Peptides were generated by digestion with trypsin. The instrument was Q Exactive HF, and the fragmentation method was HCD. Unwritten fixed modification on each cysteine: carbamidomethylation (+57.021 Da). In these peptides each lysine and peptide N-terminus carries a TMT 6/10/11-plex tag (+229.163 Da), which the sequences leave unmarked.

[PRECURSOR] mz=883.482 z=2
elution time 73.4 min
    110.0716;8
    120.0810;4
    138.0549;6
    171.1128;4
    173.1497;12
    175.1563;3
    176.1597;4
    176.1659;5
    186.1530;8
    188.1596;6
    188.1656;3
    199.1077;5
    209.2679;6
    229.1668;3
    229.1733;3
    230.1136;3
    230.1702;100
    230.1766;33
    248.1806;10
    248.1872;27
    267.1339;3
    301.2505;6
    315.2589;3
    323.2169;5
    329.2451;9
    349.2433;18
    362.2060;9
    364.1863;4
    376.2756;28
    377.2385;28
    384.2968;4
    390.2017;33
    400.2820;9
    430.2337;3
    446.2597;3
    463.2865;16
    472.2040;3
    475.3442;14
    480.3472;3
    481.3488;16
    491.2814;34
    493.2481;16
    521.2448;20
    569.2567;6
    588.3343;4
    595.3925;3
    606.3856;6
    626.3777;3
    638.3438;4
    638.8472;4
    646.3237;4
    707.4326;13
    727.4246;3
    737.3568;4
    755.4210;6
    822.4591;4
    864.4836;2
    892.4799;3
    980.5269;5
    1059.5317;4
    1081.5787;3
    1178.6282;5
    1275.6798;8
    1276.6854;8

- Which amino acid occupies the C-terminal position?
  Lysine (K)

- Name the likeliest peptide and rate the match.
  FNPPTGTDTMVK, probability 0.99

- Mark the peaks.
  cleaved tag	230.1702
b2	491.2814
y1	376.2756
b1	377.2385
a1	349.2433
a2	463.2865
y2	475.3442
y4	707.4326
y10 13C	1276.6854
y10	1275.6798
internal PPTGTD	569.2567
y3	606.3856
y7	980.5269
y9	1178.6282
y10++ 13C	638.8472
b3	588.3343
y10++	638.3438
immonium F	120.0810
y5	822.4591
b8	1059.5317
internal PTGTD	472.2040
y8	1081.5787

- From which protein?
  Nuclear pore complex protein Nup98-Nup96 (NUP98, P52948), residues 164 to 175.